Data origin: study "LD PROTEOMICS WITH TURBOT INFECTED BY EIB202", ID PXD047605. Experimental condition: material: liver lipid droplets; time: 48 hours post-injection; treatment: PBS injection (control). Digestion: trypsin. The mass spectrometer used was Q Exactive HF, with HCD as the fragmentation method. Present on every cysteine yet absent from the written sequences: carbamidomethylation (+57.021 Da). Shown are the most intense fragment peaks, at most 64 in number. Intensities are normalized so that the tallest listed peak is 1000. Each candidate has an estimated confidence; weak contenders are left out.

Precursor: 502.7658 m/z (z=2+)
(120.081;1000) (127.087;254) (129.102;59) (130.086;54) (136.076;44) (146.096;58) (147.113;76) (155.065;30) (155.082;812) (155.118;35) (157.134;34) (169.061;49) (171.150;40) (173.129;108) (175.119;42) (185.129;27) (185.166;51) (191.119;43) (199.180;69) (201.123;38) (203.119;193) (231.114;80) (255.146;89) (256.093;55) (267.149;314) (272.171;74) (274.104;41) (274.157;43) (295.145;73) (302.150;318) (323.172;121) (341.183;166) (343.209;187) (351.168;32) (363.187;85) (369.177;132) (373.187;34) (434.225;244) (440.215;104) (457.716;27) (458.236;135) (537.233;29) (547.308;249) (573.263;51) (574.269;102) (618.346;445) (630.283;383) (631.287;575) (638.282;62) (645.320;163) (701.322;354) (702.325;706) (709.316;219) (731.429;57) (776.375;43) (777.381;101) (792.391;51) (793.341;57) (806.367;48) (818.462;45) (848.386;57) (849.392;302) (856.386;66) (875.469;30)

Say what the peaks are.
129.102 → y1-H2O+
130.086 → y1-NH3+
147.113 → y1+
169.061 → b2-H2O+
256.093 → b3-H2O+
274.104 → b3+
274.157 → y5++
363.187 → y3+
369.177 → b4-H2O+
434.225 → y4+
440.215 → b5-H2O+
547.308 → y5+
618.346 → y6+
731.429 → y7+
818.462 → y8+

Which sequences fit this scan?
EGSIAIASEK [0.99]
Another precursor seems to contribute: FFATNEM[Oxidation]K, charge 2, m/z 502.23; its peaks: b2+ 295.145, y4+ 537.233, y5+ 638.282, y6+ 709.316, y7+ 856.386